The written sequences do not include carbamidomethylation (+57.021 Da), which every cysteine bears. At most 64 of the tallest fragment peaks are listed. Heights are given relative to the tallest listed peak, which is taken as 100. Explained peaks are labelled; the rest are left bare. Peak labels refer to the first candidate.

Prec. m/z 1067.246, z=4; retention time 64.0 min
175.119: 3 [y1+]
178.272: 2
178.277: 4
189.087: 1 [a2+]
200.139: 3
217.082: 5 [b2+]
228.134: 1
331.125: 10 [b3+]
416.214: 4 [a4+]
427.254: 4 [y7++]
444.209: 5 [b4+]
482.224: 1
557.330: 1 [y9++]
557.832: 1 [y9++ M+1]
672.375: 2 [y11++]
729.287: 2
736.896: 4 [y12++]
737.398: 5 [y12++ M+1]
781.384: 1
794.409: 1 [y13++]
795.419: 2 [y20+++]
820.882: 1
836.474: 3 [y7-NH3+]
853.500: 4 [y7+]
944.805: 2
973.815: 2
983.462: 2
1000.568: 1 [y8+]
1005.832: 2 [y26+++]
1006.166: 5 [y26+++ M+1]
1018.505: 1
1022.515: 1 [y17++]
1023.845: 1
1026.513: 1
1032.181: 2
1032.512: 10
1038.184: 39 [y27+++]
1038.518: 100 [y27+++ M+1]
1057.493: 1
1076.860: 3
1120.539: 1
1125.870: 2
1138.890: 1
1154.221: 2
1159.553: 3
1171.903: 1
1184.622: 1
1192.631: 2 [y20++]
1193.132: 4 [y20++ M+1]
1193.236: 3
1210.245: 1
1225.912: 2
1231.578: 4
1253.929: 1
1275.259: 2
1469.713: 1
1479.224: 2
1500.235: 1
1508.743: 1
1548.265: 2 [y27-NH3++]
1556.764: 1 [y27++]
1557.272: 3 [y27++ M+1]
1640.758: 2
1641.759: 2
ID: SENLMDTTM(ox)DPPSSMNDALREVVEDETELFPPNLTRR, probability 0.45; alternatively SENLM(ox)DTTMDPPSSMNDALREVVEDETELFPPNLTRR, probability 0.35; alternatively SENLMDTTMDPPSSM(ox)NDALREVVEDETELFPPNLTRR, probability 0.10
These differ only in where the modification sits.
From protein: DNA replication licensing factor MCM7 (MCM7, P38132)

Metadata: The material is from Saccharomyces cerevisiae. Recorded for this sample: run type: fraction series; material: purified MCM2-7 double hexamer-Sld3/Sld7 protein complex; treatment: BS3 crosslinking; dose: 5 mM BS3; extract: tryptic peptides, size exclusion enriched crosslinked peptides; fraction: SEC fraction 5. Digest: trypsin. Instrument | Orbitrap Fusion Lumos.